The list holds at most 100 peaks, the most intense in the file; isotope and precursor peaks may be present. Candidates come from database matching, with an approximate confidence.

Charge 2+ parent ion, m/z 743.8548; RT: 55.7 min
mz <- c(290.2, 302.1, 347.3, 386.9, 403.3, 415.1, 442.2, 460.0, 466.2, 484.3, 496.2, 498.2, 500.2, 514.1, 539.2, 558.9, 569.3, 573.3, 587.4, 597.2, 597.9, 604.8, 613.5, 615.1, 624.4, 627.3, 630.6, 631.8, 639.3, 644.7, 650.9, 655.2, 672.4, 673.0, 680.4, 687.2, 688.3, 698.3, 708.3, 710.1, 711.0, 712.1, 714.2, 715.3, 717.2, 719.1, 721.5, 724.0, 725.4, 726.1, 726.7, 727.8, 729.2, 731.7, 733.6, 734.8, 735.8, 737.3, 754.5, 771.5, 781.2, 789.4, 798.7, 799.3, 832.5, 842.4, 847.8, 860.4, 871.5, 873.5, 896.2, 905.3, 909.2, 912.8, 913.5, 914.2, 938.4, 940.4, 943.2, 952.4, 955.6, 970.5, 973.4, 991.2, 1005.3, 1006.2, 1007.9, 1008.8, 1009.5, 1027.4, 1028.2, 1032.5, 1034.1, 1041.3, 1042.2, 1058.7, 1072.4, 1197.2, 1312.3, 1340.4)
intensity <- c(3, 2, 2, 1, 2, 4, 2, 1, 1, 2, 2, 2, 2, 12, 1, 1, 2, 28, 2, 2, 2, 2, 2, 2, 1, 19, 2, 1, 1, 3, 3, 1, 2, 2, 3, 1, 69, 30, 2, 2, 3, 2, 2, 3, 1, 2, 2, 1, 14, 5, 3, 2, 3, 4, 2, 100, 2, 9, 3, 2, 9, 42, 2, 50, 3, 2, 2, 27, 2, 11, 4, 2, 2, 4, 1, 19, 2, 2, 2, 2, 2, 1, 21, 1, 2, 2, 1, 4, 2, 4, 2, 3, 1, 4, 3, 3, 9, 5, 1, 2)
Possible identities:
#1 DADIVLATDPDADR (secure)
Modified residues: none
Molecular formula: C61H99N17O26
Monoisotopic mass: 1485.6947 Da
Matched intensity: 69%
Bond coverage: 8 of 13
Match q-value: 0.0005
Measured neutral mass: 1485.695 Da
Fragment annotation: 734.8 is p-H2O 2+ | 688.3 is y6 | 799.3 is b8 | 789.4 is y7 | 698.3 is b7 | 573.3 is y5 | 860.4 is y8 | 973.4 is y9 | 914.2 is b9 | 627.3 is b6 | 514.1 is b5 | 1072.4 is y10 | 781.2 is b8-H2O | 415.1 is b4 | 290.2 is y2 | 650.9 is y12 2+ | 680.4 is b7-H2O | 842.4 is y8-H2O

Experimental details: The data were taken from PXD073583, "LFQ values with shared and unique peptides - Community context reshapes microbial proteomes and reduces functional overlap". Synthetic consortia of gut-derived bacteria were grown as single cultures, pairwise cultures and four-member communities in YCFA medium with wheat straw fiber or fructose as the carbon source. Proteomes of cell pellets and supernatants were profiled to test how community partners, versus carbon source, shape each species' protein abundance and functional overlap. Recorded for this sample: medium: YCFA medium. Digestion protease: trypsin. Fragmented by CID. MS2 resolution: low (0.5 m/z tolerance).